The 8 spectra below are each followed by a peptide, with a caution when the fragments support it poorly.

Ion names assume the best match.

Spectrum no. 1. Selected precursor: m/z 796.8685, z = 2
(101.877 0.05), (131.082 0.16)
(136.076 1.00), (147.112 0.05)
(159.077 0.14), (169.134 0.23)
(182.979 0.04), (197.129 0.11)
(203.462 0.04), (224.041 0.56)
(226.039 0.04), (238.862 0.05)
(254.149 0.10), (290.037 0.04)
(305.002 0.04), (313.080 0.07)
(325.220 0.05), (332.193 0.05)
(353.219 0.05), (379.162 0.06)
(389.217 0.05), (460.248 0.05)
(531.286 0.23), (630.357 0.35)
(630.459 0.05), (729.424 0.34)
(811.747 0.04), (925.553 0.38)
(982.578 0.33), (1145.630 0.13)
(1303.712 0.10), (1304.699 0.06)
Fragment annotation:
147.112 y1 +K
389.217 y3 +QN
159.077 b2 +SA
131.082 a2
Top hit: SAAANFMKMHDQNK [toss-up, 60%]

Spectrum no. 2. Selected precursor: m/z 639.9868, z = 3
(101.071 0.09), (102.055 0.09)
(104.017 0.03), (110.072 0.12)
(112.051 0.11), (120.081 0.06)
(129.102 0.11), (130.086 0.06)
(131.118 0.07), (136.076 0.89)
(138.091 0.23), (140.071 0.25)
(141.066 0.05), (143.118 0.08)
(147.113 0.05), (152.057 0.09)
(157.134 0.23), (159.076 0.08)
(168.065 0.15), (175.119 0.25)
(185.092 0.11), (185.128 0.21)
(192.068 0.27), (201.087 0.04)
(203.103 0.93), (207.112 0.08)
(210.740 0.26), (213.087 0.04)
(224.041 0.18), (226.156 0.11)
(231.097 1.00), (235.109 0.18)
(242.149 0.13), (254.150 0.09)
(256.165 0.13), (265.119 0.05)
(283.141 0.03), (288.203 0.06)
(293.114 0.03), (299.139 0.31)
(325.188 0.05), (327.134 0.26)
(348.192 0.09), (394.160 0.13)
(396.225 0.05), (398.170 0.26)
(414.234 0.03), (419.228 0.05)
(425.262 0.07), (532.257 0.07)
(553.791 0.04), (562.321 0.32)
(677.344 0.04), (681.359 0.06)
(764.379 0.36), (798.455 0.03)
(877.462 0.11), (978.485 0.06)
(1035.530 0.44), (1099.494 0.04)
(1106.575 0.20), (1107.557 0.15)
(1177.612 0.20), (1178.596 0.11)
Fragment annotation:
175.119 y1 +R
288.203 y2 +I
425.262 y3 +H
562.321 y4 +H
677.344 y5 +D
764.379 y6 +S
877.462 y7 +I
1035.530 y9 +GT
1106.575 y10 +A
553.791 y10²⁺
1177.612 y11 +A
231.097 b2 +TE
394.160 b3 +Y
213.087 b2-H2O
203.103 a2
141.066 GT-H2O internal
157.134 AL-CO internal
159.076 GT internal
185.128 AL internal
207.112 YA-CO internal
235.109 YA internal
256.165 ALA internal
265.119 EY-CO internal
293.114 EY internal
299.139 YY-CO internal
327.134 YY internal
348.192 YAL internal
398.170 YYA internal
419.228 YALA internal
102.055 imm. E
110.072 imm. H
136.076 imm. Y
Top hit: TEYYALAAGTISDHHIR [near certain, 99%]

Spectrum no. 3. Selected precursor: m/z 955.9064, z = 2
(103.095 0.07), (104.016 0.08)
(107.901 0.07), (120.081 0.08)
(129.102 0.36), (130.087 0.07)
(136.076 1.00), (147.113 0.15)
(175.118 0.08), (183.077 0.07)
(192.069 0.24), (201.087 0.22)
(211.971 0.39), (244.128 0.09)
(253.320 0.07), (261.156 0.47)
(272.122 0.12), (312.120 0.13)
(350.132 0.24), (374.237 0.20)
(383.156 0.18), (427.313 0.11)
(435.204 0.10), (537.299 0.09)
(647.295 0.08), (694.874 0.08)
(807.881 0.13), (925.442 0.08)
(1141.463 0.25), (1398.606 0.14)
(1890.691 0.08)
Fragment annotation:
175.118 y1 +R
435.204 y3 +ME
1141.463 y9
1398.606 y12 +TGV
350.132 b3 +DAY
244.128 GVS internal
120.081 imm. F
136.076 imm. Y
Top hit: DAYYTGVSYGHFDMER [very likely, 90%]

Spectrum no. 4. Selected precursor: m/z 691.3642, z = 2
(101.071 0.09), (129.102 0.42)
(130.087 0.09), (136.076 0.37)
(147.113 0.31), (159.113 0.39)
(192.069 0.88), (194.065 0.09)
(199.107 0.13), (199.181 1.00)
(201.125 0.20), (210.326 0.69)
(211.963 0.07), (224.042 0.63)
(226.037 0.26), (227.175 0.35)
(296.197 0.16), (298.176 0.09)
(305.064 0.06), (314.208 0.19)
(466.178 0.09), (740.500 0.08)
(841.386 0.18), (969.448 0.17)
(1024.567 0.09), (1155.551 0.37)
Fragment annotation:
147.113 y1 +K
841.386 y7
969.448 y8 +Q
1155.551 y10 +SV
227.175 b2 +LL
314.208 b3 +S
129.102 y1-H2O
130.087 y1-NH3
296.197 b3-H2O
199.181 a2
201.125 LS internal
101.071 imm. Q
136.076 imm. Y
Top hit: LLSVQTTEEAYK [very likely, 90%]

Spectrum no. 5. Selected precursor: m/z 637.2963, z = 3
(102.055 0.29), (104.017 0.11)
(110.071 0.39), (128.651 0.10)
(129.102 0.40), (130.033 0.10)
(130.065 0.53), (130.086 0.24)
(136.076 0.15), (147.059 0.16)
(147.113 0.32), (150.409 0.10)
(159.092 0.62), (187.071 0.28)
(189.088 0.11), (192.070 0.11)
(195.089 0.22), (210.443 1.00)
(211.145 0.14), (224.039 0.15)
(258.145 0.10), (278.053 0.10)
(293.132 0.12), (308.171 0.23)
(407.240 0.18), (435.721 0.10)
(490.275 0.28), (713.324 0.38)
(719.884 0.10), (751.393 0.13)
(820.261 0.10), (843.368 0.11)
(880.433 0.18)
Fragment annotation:
147.113 y1 +K
713.324 y5
195.089 b2 +HG
308.171 b3 +L
407.240 b4 +V
751.393 b7 +TWG
880.433 b8 +E
129.102 y1-H2O
130.086 y1-NH3
258.145 y2-NH3
490.275 b5-H2O
187.071 GE internal
189.088 TS internal
102.055 imm. E
110.071 imm. H
136.076 imm. Y
159.092 imm. W
Top hit: HGLVTWGETSETC[+71.0371]YQK [very likely, 90%]

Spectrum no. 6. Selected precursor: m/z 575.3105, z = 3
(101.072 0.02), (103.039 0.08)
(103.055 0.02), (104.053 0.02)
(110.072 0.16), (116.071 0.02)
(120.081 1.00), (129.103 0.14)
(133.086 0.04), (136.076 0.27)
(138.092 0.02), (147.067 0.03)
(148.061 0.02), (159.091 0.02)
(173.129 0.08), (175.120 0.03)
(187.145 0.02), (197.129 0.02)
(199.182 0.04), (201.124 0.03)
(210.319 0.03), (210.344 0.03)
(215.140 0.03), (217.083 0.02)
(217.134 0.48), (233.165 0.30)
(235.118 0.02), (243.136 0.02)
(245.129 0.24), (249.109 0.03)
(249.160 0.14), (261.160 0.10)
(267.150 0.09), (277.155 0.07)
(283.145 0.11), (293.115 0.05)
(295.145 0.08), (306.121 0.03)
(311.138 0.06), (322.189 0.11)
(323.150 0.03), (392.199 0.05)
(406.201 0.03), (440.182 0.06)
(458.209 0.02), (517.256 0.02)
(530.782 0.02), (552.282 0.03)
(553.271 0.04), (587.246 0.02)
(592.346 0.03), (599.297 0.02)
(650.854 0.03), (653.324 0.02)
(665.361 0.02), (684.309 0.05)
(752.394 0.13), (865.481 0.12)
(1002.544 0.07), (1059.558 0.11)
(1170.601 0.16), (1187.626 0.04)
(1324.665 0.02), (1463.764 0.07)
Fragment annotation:
175.120 y1 +R
322.189 y2 +F
552.282 y4 +TE
752.394 y6 +SI
865.481 y7 +L
1002.544 y8 +H
1187.626 y10 +QG
650.854 y11²⁺ +I
1463.764 y12 +Y
261.160 b2 +FL
665.361 b5 +YIQ
1059.558 b9
1170.601 y10-NH3
233.165 a2
173.129 LS-CO internal
187.145 IT-CO internal
197.129 IT-H2O internal
201.124 LS internal
215.140 IT internal
249.160 LY-CO internal
277.155 LY internal
323.150 QGH internal
101.072 imm. Q
110.072 imm. H
120.081 imm. F
136.076 imm. Y
Top hit: FLYIQGHLSITEFR [near certain, 99%]

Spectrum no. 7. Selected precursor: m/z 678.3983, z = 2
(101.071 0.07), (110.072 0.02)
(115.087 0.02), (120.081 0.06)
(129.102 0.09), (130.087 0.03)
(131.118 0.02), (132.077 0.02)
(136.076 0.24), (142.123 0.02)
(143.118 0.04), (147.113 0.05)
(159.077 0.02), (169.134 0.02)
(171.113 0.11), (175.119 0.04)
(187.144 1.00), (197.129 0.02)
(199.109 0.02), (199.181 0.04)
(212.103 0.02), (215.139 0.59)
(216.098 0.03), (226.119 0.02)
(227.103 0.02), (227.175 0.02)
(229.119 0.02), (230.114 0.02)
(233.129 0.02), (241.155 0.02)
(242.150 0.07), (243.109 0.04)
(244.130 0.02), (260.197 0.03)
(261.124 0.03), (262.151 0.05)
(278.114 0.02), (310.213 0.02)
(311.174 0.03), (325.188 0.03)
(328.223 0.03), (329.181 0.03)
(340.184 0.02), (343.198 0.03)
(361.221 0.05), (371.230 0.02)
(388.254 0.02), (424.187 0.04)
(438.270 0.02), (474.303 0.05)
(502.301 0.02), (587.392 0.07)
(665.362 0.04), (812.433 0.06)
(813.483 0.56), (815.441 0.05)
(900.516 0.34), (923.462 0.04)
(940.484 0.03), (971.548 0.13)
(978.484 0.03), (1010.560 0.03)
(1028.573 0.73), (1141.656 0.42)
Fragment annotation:
175.119 y1 +R
262.151 y2 +S
361.221 y3 +V
474.303 y4 +L
587.392 y5 +L
813.483 y7 +PE
900.516 y8 +S
971.548 y9 +A
1028.573 y10 +G
1141.656 y11 +L
215.139 b2 +TL
328.223 b3 +L
1010.560 y10-H2O
197.129 b2-H2O
310.213 b3-H2O
438.270 b5-H2O
187.144 a2
143.118 LG-CO internal
159.077 AS internal
171.113 LG internal
199.109 PE-CO internal
199.181 LL-CO internal
216.098 GAS internal
227.103 PE internal
227.175 LL internal
242.150 LGA internal
329.181 LGAS internal
340.184 PEL internal
Top hit: TLLGASPELLVSR [near certain, 99%]

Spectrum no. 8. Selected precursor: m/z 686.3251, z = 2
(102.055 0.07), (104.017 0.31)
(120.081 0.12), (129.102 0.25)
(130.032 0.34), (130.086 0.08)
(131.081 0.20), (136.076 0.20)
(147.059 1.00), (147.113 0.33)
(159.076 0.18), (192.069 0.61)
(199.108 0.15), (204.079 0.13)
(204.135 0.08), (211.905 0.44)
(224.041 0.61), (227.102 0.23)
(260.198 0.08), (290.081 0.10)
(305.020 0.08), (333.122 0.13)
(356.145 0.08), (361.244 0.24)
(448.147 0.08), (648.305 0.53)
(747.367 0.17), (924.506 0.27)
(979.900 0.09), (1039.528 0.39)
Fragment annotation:
147.113 y1 +K
260.198 y2 +I
361.244 y3 +T
924.506 y8
1039.528 y9 +D
159.076 b2 +TG
333.122 b3 +C[+71.0371]
448.147 b4 +D
129.102 y1-H2O
130.086 y1-NH3
131.081 a2
120.081 imm. F
Top hit: TGC[+71.0371]DSTFLDTIK [very likely, 90%]

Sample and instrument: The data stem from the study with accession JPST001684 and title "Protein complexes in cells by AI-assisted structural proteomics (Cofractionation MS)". Biological source: Bacillus subtilis subsp. subtilis str. 168. B. subtilis 168 cells crosslinked in cell with DSSO or untreated, lysed, native size-exclusion co-fractionation, trypsin digestion, C18 cleanup; label-free LC-MS/MS on Q Exactive HF with Ultimate 3000, 90 min gradient; MaxQuant peak lists. Proteolysis was carried out with trypsin.